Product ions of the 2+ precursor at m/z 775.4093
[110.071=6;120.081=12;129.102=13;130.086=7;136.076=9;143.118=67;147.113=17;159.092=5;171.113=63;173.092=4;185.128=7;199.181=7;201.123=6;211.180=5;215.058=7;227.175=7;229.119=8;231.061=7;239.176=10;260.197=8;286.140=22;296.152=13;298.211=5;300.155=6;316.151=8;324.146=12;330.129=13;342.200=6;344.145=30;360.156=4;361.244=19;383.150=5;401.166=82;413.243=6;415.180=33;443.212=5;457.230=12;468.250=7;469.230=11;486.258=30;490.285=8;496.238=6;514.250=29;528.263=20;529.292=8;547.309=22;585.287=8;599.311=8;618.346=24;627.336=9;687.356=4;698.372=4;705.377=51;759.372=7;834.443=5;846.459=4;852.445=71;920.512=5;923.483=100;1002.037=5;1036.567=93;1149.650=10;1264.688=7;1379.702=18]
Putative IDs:
#1 AVDDILAFSAGETIK | 0.99
Chemical formula: C69H112N16O24 | Theoretical neutral mass: 1548.8035 Da | Precursor error: +0.3 ppm | Bond coverage: 13 of 14 | Protein match: 60S ribosomal protein L10A (Esi_0005_0219, D8LNU8) | Order not shown by the fragments: A1-V2
Assignments:
y1: 147.113
y2: 260.197
y3: 361.244
y4: 490.285
y5: 547.309
y6: 618.346
y7: 705.377
y8: 852.445
y9: 923.483
y10: 1036.567
y11: 1149.650
y12: 1264.688
y13: 1379.702
b2: 171.113
b3: 286.140
b4: 401.166
b5: 514.250
b6: 627.336
b7: 698.372
y1-H2O: 129.102
y1-NH3: 130.086
y8-H2O: 834.443
b5-H2O: 496.238
a2: 143.118
a5: 486.258
internal LA: 185.128
internal IL-CO: 199.181
internal DI-CO: 201.123
internal IL: 227.175
internal DI: 229.119
internal DD: 231.061
internal ILA: 298.211
internal VDD: 330.129
internal DIL: 342.200
internal DDI: 344.145
internal VDDI: 443.212
internal DDIL: 457.230
F immonium: 120.081

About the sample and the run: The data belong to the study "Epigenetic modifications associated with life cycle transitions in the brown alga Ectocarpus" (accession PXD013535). The sample comes from Ectocarpus siliculosus. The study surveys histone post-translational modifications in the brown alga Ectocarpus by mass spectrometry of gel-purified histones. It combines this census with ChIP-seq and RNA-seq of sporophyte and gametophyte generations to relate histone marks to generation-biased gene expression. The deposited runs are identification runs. Digestion protease: trypsin. The peptide ions were fragmented by HCD; the mass spectrometer was Q Exactive HF-X.